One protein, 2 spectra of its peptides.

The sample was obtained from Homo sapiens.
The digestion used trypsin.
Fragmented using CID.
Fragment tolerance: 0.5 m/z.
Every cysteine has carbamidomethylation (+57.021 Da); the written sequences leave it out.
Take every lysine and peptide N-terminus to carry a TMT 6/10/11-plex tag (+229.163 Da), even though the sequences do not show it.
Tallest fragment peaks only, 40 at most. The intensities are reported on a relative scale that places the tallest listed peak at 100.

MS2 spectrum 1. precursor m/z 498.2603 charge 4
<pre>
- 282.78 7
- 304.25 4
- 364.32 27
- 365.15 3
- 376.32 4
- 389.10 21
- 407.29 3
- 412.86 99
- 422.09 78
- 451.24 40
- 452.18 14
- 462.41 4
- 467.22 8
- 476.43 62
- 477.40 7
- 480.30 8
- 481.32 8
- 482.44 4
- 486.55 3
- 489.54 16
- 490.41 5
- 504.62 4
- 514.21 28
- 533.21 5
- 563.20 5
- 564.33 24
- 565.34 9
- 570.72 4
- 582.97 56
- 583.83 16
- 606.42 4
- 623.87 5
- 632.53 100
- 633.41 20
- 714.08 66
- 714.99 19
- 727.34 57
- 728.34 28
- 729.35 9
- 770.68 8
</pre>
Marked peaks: y4^2+ = 282.78; y2 = 304.25; y5^2+ = 364.32; b9^3+ = 389.10; b10^3+ = 422.09; y3 = 451.24; y3 13C = 452.18; b2 or b11^3+ = 476.43; b12^3+ = 514.21; b3 = 533.21; y4 = 564.33; y4 13C = 565.34; b9^2+ = 582.97; b10^2+ = 632.53; b11^2+ = 714.08; y5 = 727.34; y5 13C = 728.34; b12^2+ = 770.68
Putative IDs:
1. VFGDHHGNAVYLFER | firm, 99%

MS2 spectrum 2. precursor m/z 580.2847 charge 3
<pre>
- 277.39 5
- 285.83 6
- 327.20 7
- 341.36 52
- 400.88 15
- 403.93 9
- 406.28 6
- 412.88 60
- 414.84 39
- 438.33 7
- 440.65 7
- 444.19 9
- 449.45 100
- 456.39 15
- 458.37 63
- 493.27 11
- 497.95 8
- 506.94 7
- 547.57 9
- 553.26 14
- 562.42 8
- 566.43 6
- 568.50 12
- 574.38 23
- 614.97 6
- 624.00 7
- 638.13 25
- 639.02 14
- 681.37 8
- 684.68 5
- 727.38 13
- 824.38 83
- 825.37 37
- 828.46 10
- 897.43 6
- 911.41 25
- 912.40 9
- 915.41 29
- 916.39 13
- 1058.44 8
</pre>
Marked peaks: b3^2+ = 277.39; b4^2+ = 341.36; y8-H2O^2+ = 403.93; y4 = 406.28; y8^2+ = 412.88; b5^2+ = 414.84; b2 = 438.33; y9^2+ = 456.39; b6^2+ = 458.37; y5 = 493.27; b7-H2O^2+ = 497.95; b7^2+ = 506.94; b3 = 553.26; precursor-H2O^3+ = 574.38; b9-H2O^2+ = 614.97; b9^2+ = 624.00; b4 = 681.37; y7 = 727.38; y8 = 824.38; y8 13C = 825.37; b5 = 828.46; b6-H2O = 897.43; y9 = 911.41; y9 13C = 912.40; b6 = 915.41; b6 13C = 916.39; y10 = 1058.44
Putative IDs:
1. AHDQFSPFSSSSGR | firm, 99%

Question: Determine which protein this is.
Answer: Methylcrotonoyl-CoA carboxylase subunit alpha, mitochondrial (MCCC1, Q96RQ3).

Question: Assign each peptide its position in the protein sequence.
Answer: VFGDHHGNAVYLFER (260-274), AHDQFSPFSSSSGR (530-543).

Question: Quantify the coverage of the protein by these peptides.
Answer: 29 of the 725 residues, or 4%.